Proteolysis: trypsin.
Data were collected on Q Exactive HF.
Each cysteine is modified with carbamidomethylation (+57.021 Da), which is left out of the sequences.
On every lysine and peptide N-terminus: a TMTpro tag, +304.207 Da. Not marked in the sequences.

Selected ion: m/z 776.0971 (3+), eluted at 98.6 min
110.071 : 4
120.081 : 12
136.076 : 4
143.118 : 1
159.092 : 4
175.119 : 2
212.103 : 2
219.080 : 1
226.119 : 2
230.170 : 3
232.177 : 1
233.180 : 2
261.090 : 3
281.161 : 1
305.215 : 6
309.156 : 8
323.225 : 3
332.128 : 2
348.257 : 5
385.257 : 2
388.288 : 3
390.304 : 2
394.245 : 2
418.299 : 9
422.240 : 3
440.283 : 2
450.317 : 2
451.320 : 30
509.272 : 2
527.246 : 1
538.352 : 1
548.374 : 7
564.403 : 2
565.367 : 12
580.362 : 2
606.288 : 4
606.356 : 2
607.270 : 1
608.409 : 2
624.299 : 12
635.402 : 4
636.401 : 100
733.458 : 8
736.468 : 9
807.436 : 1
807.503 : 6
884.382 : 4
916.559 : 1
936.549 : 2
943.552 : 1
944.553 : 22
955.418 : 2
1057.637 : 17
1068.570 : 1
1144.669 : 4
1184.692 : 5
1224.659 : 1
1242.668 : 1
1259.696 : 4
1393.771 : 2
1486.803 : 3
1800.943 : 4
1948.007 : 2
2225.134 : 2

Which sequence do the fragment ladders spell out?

Charge 3+ and m/z 776.0971 put the neutral mass of the precursor at 2325.269 Da.

y ladder as read from the C-terminus, with water plus a proton (19.018) as the base:
y1 451.320: +432.302 = K(+304.21)
y3 736.468: +285.148 = tentatively E + R, or V + W, order unknown
y4 807.503: +71.035 = A
y5 936.549: +129.046 = E
Spacing between the final y ion and MH+: 1389.73 = a stretch of undetermined residues

b series, read from the N-terminus, beginning at a proton (1.007):
b1 418.299: +417.292 = L/I with the terminal +304.21
b2 565.367: +147.068 = F
b3 636.401: +71.034 = A
b4 733.458: +97.057 = P
b6 944.553: +211.095 = tentatively N + P, order unknown
b7 1057.637: +113.084 = L/I
b8 1144.669: +87.032 = S
b9 1259.696: +115.027 = D

Across the two ladders, b 1259.696 to the complement of y 936.549: 131.04 = M

Together the steps give LFAP{211.095}LSDMEA{285.148}K, with each open stretch written as its mass. Read L as L or I.

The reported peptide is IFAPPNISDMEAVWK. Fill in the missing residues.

211.095 = PN (calculated 211.096)
285.148 = VW (calculated 285.148)
The whole peptide comes to 2325.269 Da, against 2325.269 measured.

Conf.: 0.99
Marked peaks: imm F (120.081), imm W (159.092), internal PN (212.103), internal ME (261.090), intact tag (305.215), internal PPN (309.156), internal MEA (332.128), a1 (390.304), b1 (418.299), internal PPNI (422.240), y1 (451.320), internal PPNIS (509.272), internal PNISD (527.246), b2 (565.367), a3 (608.409), internal PPNISD (624.299), b3 (636.401), b4 (733.458), y3 (736.468), y4 (807.503), a6 (916.559), y5 (936.549), b6 (944.553), b7 (1057.637), b8 (1144.669), b9-NH3 (1242.668), b9 (1259.696)